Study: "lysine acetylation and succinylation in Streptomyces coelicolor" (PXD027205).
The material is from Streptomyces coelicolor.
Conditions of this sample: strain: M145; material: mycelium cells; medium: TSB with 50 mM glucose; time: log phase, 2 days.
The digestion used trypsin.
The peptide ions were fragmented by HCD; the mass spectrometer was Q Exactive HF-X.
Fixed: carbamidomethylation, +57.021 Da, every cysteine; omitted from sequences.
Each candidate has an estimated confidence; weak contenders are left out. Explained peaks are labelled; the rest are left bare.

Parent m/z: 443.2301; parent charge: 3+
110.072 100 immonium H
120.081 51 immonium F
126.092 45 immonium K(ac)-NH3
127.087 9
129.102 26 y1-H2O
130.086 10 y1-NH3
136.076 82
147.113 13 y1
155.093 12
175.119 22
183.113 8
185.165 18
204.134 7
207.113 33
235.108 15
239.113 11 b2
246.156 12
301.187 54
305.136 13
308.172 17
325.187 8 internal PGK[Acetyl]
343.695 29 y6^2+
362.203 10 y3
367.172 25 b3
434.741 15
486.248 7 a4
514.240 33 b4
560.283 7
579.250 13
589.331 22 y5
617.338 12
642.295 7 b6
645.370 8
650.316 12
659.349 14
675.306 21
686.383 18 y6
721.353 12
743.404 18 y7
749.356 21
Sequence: HTQFAGPGK[Acetyl]TNK
How sure: 0.99
Next best: none found
Precursor error: +0.3 ppm | Matched intensity: 50% | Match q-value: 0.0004 | Taxon: Streptomyces coelicolor | Observed mass: 1326.668 Da